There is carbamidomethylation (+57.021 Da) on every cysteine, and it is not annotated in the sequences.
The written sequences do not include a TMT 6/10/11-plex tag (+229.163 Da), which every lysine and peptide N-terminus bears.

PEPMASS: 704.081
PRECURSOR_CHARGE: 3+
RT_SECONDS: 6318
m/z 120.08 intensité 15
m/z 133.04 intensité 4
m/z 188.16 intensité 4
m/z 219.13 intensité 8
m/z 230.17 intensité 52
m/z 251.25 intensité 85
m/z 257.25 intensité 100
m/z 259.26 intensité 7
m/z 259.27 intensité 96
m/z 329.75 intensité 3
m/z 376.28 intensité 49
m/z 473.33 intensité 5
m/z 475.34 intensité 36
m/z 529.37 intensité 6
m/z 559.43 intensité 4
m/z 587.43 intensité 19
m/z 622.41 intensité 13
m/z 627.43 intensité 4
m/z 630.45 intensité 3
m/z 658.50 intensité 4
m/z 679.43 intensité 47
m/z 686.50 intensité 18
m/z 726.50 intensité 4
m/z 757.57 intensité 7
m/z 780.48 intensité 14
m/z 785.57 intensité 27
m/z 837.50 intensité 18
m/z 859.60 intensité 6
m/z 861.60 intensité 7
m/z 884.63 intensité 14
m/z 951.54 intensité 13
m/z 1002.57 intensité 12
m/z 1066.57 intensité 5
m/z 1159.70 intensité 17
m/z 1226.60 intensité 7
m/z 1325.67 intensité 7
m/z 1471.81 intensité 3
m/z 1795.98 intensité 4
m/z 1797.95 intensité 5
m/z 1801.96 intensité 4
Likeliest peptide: KVVVCDNGTGFVK, 0.99
Mods: only the fixed ones; Chemical formula: C86[13C]12H163N20[15N]3O25S; Bond coverage: 12 of 12; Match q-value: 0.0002; Protein: Actin-related protein 2 (MGAL_10B061565, A0A8B6EGI0); Observed mass: 2109.221 Da; Order not fixed by the main ion series: none
Fragment assignments:
376.28  y1
475.34  y2
622.41  y3
679.43  y4
780.48  y5
837.50  y6
951.54  y7
1066.57  y8
1226.60  y9
1325.67  y10
587.43  b1
686.50  b2
785.57  b3
884.63  b4
1159.70  b6
559.43  a1
658.50  a2
757.57  a3
120.08  immonium F
133.04  immonium C(cam)
230.17  cleaved tag

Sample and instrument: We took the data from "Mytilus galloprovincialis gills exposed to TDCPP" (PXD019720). Derived from Mytilus galloprovincialis. Gill proteins extracted in urea/thiourea/CHAPS, pooled (4 gills), acetone-precipitated, reduced, alkylated, trypsin-digested, TMT6plex-labelled, high-pH reversed-phase fractionated (8 fractions); nanoLC-MS/MS on an LTQ Orbitrap Elite. Sample details: run type: fraction series; material: gills; mixed conditions: control, solvent control (acetone) and TDCPP 10 µg/L at 7 and 28 days; extract: high pH reversed-phase peptide fraction; fraction: fraction 7. For digestion, trypsin was used. What were the spectra measured on? LTQ Orbitrap Elite.